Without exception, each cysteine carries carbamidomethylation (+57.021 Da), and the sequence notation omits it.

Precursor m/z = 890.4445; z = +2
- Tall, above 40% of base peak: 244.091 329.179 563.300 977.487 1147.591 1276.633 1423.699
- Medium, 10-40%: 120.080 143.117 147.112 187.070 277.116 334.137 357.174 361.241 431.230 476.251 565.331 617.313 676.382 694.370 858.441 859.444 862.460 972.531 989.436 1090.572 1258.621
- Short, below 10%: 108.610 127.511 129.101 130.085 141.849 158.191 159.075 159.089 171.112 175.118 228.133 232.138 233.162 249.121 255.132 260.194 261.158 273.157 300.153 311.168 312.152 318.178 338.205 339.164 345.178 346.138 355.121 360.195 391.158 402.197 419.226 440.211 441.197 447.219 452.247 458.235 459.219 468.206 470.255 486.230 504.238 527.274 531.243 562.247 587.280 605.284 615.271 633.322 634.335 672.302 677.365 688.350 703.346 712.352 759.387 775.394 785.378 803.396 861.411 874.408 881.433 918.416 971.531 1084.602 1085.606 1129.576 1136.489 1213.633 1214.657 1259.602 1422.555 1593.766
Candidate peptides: {"GEGLFEGLDWLSDTLK": "firm, 99%"}
Formula: C81H122N18O27
Calculated mass: 1778.8727 Da
Precursor error: +1.0 ppm
Matched intensity: 66%
Species: Marchantia polymorpha
Neutral mass: 1778.874 Da
Residues whose order the peaks leave open: G1-E2, S12-D13
Annotated peaks: 147.112 [y1]; 260.194 [y2]; 361.241 [y3]; 563.300 [y5]; 676.382 [y6]; 862.460 [y7]; 977.487 [y8]; 1090.572 [y9]; 1147.591 [y10]; 1276.633 [y11]; 1423.699 [y12]; 712.352 [y12(2+)]; 187.070 [b2]; 244.091 [b3]; 357.174 [b4]; 504.238 [b5]; 918.416 [b9]; 129.101 [y1-H2O]; 130.085 [y1-NH3]; 1129.576 [y10-H2O]; 1258.621 [y11-H2O]; 1259.602 [y11-NH3]; 703.346 [y12-H2O(2+)]; 339.164 [b4-H2O]; 486.230 [b5-H2O]; 615.271 [b6-H2O]; 785.378 [b8-H2O]; 159.075 [a2]; 329.179 [a4]; 881.433 [precursor-H2O(2+)]; 143.117 [int(GL-CO)]; 171.112 [int(GL)]; 233.162 [int(LF-CO)]; 249.121 [int(FE-CO)]; 261.158 [int(LF)]; 277.116 [int(FE)]; 300.153 [int(EGL)]; 318.178 [int(GLF)]; 334.137 [int(FEG)]; 447.219 [int(EGLF)]; 120.080 [F immonium]; 159.089 [W immonium]

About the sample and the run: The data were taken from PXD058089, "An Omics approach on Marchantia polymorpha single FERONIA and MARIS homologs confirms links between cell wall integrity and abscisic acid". The sample was obtained from Marchantia polymorpha. Proteins were proteolysed with trypsin. The instrument was Q Exactive Plus, and the fragmentation method was HCD.